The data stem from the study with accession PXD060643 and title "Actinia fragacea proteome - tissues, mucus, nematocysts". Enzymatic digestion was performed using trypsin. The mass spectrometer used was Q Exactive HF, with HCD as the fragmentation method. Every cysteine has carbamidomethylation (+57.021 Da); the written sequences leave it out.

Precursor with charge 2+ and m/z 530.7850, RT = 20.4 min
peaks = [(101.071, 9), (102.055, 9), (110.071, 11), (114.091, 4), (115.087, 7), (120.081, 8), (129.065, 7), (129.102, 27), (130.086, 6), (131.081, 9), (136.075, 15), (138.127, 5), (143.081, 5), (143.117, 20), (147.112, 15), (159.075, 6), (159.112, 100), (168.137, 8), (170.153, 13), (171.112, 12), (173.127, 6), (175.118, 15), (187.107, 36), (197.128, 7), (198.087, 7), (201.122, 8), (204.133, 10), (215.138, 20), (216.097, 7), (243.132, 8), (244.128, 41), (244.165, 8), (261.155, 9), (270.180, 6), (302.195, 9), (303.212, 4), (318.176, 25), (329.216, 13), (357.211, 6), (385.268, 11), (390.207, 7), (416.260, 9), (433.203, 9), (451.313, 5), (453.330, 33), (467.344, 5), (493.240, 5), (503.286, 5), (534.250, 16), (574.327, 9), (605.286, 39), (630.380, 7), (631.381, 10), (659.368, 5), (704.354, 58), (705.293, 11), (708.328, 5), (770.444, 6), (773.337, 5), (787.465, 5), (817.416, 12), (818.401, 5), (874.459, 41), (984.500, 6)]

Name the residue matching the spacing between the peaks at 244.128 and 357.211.
gap=113.083; residue=leucine or isoleucine (L/I); residue mass=113.084

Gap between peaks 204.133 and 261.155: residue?
The separation is 57.022, consistent with glycine (G) at residue mass 57.021.

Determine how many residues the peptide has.
Number of residues: 12.

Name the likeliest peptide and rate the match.
SVGIVATDGGGK (prob. 99%)

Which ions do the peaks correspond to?
159.112	a2
704.354	y8
244.128	b3
874.459	y10
605.286	y7
187.107	b2
129.102	y1-18
318.176	y4
143.117	internal GI-28
534.250	y6
147.112	y1
329.216	a4
171.112	internal GI
204.133	y2
261.155	y3
433.203	y5
130.086	y1-17
270.180	internal VGI
357.211	b4

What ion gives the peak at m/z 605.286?
m/z 605.286 = y7; the last 7 residues (ATDGGGK), charge 1+.

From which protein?
Protocadherin-like protein (LOC116305706, A0A6P8J133, Actinia tenebrosa), residues 1166 to 1177.

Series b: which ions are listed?
b2, b3 and b4.